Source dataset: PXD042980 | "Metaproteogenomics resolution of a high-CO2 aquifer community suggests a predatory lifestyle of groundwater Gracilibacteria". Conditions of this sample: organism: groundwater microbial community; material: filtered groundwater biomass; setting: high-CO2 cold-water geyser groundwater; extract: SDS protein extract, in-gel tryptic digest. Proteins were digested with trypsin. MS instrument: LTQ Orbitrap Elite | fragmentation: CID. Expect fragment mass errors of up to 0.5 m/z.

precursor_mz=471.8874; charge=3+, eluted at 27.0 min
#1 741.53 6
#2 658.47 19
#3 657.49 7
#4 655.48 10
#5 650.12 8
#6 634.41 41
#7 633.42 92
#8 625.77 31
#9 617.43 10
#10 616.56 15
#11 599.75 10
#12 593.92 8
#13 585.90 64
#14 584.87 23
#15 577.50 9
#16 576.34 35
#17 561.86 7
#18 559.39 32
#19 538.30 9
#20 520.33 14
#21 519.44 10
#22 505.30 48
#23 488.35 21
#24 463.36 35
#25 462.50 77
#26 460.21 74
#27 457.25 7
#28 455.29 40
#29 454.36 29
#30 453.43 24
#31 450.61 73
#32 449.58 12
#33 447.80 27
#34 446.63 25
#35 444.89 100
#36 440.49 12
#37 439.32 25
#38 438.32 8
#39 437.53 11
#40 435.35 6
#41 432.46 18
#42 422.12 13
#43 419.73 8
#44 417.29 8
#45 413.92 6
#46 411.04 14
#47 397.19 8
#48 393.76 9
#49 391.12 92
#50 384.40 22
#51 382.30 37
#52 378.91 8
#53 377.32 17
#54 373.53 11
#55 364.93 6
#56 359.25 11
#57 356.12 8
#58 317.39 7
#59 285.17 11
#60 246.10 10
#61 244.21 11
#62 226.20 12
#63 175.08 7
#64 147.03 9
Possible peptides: {"DKFENM[Oxidation]GAQMVK": "very high"}
Calculated mass: 1412.6428 Da; Error: -1.7 ppm; Share of listed intensity explained: 31%; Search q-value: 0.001; Measured neutral mass: 1412.640 Da
Explained peaks: y(1) at 147.03 | b(2)-H2O at 226.20 | b(2) at 244.21 | y(2) at 246.10 | y(6)++ at 317.39 | y(3)-H2O at 359.25 | y(3) at 377.32 | b(7)++ at 419.73 | y(8)++ at 447.80 | b(8)++ at 455.29 | y(4) at 505.30 | b(9)++ at 519.44 | b(4) at 520.33 | y(5) at 576.34 | y(5) 13C at 577.50 | b(10)++ at 584.87 | y(10)++ at 585.90 | y(6) at 633.42 | y(11)++ at 650.12